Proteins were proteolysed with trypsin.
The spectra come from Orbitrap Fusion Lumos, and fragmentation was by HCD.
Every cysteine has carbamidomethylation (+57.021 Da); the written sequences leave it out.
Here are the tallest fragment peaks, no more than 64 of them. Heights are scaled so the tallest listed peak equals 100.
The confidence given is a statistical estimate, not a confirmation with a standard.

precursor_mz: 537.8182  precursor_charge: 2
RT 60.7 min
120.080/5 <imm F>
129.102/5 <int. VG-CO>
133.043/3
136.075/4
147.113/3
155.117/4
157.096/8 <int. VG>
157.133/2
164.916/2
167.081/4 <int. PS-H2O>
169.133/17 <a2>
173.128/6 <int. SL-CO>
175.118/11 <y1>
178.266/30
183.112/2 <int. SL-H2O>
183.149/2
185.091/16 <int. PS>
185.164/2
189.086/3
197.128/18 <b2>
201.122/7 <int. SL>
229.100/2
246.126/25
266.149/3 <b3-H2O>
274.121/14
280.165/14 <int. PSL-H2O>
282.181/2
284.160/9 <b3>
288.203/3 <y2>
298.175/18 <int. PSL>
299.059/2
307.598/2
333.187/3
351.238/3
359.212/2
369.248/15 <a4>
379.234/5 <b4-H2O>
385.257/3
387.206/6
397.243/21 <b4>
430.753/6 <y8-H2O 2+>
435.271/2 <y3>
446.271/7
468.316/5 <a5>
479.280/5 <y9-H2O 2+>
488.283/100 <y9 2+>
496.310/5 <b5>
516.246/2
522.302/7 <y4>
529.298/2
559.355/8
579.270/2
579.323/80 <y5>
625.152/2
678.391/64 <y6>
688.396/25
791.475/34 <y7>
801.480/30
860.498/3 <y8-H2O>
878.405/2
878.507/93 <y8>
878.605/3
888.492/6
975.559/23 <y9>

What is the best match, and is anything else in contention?
VPSLVGSFIR
Match probability: 0.99
Likely also present: CLIEILASR [z=2] - b2 274.121, y3 333.187, b3 387.206, y4 446.271, b4 516.246, y5 559.355, y6 688.396, y7 801.480